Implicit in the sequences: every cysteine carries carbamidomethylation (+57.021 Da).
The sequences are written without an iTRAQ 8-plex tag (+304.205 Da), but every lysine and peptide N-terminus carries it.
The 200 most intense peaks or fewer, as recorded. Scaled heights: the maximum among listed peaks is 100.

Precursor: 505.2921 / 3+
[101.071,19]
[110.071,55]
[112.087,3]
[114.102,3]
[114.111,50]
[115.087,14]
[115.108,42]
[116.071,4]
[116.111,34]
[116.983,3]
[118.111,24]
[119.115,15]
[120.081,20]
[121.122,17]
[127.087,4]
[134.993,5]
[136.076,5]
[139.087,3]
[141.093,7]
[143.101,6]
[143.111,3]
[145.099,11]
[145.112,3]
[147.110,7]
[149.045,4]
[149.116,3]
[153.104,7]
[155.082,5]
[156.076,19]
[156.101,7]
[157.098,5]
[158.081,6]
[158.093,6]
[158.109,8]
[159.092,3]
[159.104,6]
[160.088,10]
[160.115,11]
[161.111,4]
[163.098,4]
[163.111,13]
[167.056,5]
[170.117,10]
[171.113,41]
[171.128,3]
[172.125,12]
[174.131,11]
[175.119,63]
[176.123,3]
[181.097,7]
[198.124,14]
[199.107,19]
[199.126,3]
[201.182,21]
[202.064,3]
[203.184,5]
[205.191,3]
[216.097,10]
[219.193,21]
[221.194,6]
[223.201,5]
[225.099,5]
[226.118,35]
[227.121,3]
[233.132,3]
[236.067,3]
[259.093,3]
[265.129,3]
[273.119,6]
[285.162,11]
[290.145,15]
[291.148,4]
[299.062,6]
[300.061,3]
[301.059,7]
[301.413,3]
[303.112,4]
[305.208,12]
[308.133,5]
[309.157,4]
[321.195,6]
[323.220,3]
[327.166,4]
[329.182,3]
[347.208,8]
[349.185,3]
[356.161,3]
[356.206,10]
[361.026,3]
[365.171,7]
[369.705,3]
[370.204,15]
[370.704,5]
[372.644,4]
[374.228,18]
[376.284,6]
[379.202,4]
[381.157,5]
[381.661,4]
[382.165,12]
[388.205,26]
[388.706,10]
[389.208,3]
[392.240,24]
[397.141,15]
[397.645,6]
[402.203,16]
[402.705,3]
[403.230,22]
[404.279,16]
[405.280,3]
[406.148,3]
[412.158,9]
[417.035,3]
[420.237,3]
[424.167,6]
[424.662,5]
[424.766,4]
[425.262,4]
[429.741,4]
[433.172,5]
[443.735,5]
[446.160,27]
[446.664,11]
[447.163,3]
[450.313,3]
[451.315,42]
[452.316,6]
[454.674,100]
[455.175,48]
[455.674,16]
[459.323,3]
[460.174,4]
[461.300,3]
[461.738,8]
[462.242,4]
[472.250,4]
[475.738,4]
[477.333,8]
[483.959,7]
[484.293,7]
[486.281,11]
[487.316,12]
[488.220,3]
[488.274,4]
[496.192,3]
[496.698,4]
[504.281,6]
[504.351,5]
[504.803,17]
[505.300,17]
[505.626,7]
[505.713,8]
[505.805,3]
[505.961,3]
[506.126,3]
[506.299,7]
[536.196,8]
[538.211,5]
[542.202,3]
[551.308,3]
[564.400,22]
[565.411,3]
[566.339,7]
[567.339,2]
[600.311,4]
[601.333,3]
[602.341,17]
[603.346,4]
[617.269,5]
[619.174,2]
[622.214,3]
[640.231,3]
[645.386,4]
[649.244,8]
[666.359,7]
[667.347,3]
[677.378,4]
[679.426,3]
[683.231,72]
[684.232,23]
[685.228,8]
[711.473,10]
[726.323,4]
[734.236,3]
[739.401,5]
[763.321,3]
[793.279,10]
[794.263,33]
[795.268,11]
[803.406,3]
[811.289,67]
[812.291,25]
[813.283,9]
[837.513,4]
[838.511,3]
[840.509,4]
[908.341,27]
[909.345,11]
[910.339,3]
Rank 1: VM[Oxidation]DHFIK
How sure: good, 90%
Calculated monoisotopic mass: 1512.8584 Da; Precursor mass error: -2.6 ppm; Cleavages seen: 5 of 6; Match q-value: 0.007; Residues whose order the peaks leave open: M2-D3
Interpreted peaks:
H immonium	110.071
reporter ion	114.102
reporter ion	114.111
reporter ion	115.108
reporter ion	116.111
reporter ion	118.111
reporter ion	119.115
reporter ion	121.122
a(1)	376.284
b(4)^2+	402.203
b(4)^2+ iso1	402.705
b(1)	404.279
b(1) iso1	405.280
y(4)^2+	424.766
y(1)	451.315
y(1) iso1	452.316
b(5)^2+	475.738
precursor-CH4SO^3+	483.959
precursor-CH4SO^3+ iso1	484.293
b(2)-CH4SO	487.316
y(2)	564.400
b(3)-CH4SO	602.341
b(3)-CH4SO iso1	603.346
y(3)	711.473
b(4)-CH4SO	739.401
b(4)	803.406

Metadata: Species sampled: Penaeus vannamei. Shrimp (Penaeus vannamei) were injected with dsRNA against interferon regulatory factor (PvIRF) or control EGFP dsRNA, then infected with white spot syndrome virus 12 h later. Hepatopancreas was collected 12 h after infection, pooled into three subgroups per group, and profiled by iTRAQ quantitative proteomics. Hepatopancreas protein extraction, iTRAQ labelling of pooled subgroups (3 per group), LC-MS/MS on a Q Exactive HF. Sample conditions: material: hepatopancreas; treatment: white spot syndrome virus infection; time: 12 h post infection. The digest was prepared with trypsin. Mass spectrometer: Q Exactive HF.